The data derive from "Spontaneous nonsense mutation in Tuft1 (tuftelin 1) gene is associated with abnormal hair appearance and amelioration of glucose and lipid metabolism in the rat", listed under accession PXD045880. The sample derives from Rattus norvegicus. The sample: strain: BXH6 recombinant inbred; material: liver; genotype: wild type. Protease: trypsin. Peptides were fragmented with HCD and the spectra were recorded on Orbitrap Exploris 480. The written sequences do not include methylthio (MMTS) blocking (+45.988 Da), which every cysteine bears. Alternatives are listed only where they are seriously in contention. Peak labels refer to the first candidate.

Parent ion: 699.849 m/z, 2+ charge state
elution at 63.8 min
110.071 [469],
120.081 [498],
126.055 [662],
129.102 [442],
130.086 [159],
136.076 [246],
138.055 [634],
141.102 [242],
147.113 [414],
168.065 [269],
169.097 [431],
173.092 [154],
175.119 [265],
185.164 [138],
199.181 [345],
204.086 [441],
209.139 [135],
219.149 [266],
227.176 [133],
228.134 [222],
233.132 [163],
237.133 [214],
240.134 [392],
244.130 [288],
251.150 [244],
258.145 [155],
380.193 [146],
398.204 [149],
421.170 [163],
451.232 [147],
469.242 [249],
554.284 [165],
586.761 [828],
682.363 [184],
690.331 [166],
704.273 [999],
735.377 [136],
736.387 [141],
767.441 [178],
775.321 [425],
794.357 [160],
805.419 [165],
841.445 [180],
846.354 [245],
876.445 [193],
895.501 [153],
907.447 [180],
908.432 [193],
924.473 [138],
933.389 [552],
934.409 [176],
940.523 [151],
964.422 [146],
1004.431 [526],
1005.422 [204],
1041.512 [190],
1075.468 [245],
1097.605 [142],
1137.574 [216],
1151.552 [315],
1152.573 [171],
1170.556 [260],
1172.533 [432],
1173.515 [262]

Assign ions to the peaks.
175.119 [y1], 421.170 [y3], 704.273 [y6], 775.321 [y7], 846.354 [y8], 933.389 [y9], 1004.431 [y10], 1075.468 [y11], 1172.533 [y12], 586.761 [y12²⁺], 227.176 [b2], 199.181 [a2], 240.134 [internal PAA], 398.204 [internal PAASA], 469.242 [internal PAASAA]

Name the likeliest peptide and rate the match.
LLPAASAAPGEPCR (0.99)

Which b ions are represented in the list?
b2.

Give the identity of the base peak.
m/z 704.273 = y6; the last 6 residues (PGEPCR), charge 1+.

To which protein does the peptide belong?
Nibrin (Nbn, Q9JIL9), residues 4 to 17.

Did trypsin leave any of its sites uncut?
It has none.